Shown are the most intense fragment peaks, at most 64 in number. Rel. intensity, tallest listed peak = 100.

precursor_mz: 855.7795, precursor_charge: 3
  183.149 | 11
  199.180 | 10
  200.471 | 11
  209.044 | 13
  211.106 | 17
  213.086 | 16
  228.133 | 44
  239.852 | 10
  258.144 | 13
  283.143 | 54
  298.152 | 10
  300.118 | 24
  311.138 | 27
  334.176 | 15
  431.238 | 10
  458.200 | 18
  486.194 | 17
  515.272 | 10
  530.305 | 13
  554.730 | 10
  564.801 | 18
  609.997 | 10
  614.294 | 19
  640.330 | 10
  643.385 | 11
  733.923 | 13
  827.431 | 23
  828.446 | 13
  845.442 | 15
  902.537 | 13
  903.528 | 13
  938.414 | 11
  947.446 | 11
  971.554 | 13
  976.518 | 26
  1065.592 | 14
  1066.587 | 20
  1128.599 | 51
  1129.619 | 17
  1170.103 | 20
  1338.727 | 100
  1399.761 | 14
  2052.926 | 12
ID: VQSGLEPSDWKPLPSVGSGVQELR (prob. 90%)
PTMs: none | Formula: C113H181N31O37 | Mass error: -2.6 ppm | Bonds covered: 6 of 23 | Observed mass: 2564.317 Da | Stretches of unproven order: V1-Q2, S3-E6, P7-W10, P12-L13, P14-V16, G17-R24
Fragment ions: 845.442 [y8], 1128.599 [y11], 564.801 [y11++], 1338.727 [y13], 733.923 [y14++], 976.518 [y18++], 228.133 [b2], 614.294 [b11++], 827.431 [y8-H2O], 211.106 [b2-NH3], 258.144 [internal SGL], 300.118 [internal PSD], 486.194 [internal PSDW]

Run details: The biological source of the sample is Nitrospira moscoviensis. Conditions of this sample: run type: fraction series; strain: M-1; genome: NZ_CP011801.1; material: cells; medium: NOB mineral salts medium with nitrite; setting: membrane bioreactor, steady state; extract: soluble protein fraction, high pH reversed-phase fractionated; fraction: high pH fraction 8. The protease here was trypsin. Mass spectrometer: Q Exactive.